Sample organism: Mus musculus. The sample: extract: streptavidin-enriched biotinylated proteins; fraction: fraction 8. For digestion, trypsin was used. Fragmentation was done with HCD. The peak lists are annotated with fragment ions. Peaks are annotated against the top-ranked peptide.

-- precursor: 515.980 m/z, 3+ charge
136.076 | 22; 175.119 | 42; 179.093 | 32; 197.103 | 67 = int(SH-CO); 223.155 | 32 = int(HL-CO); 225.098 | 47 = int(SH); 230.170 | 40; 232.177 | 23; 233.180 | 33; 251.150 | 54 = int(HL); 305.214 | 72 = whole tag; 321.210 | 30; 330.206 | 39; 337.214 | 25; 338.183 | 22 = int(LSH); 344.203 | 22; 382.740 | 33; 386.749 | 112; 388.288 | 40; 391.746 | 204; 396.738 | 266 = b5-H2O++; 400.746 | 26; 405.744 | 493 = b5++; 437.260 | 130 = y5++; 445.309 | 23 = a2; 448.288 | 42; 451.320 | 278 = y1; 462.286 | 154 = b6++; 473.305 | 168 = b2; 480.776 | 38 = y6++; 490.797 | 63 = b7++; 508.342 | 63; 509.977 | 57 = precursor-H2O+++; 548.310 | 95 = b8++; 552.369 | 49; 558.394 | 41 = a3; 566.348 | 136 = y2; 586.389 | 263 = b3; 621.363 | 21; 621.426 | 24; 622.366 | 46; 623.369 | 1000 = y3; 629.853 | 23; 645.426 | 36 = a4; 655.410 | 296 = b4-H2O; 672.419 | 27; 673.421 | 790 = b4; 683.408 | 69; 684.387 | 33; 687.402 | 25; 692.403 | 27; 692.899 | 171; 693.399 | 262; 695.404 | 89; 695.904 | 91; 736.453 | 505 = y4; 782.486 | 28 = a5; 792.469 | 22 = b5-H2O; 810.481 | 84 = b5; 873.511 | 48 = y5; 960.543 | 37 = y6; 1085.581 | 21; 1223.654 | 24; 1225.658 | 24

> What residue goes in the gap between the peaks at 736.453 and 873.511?
Between the peaks lies a gap of 137.058, matching histidine (H), for which the residue mass is 137.059.

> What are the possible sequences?
(tmtpro)-PALSHLGDK(tmtpro)
Certainty: confident
Not ruled out: -

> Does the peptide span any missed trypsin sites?
No, none.

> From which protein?
Rapamycin-insensitive companion of mTOR (Rictor, Q6QI06), residues 792 to 800.